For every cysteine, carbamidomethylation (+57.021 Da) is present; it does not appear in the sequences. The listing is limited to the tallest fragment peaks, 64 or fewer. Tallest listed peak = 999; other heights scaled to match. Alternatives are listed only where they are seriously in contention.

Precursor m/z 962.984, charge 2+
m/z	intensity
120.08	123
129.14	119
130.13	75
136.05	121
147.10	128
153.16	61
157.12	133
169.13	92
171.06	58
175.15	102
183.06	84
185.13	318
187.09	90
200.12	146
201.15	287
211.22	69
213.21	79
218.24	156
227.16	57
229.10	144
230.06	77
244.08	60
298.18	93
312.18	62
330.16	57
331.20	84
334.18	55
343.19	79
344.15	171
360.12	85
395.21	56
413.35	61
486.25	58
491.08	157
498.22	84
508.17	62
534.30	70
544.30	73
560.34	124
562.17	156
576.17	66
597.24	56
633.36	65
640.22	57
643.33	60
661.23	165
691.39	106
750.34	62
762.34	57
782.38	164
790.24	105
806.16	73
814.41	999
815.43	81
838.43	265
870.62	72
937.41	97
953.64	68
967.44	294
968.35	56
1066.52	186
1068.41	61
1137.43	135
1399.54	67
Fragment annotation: 814.41 is y14++, 185.13 is b2, 967.44 is y8, 201.15 is y2-NH3, 838.43 is y7, 1066.52 is y9, 218.24 is y2, 200.12 is y2-H2O, 157.12 is a2, 147.10 is y1, 560.34 is y5, 120.08 is imm F, 129.14 is y1-H2O, 691.39 is y6, 298.18 is b3, 498.22 is a5, 331.20 is y3, 1399.54 is y12, 508.17 is b5-H2O, 395.21 is b4, 968.35 is y8 13C
Top hit: LAIPMDM[+15.9949]AVEFMTQIAK
Confidence: 0.75
Lower-ranked matches: LAIPM[+15.9949]DMAVEFMTQIAK [0.25]
These differ only in where the modification sits.

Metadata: This one is from Salmonella phage SPN3US. The sample: material: cells; medium: M9CA medium with glucose. Enzyme used for proteolysis: trypsin. Spectra from Orbitrap Fusion Lumos. Fragments were measured at unit resolution, so match them within 0.5 m/z.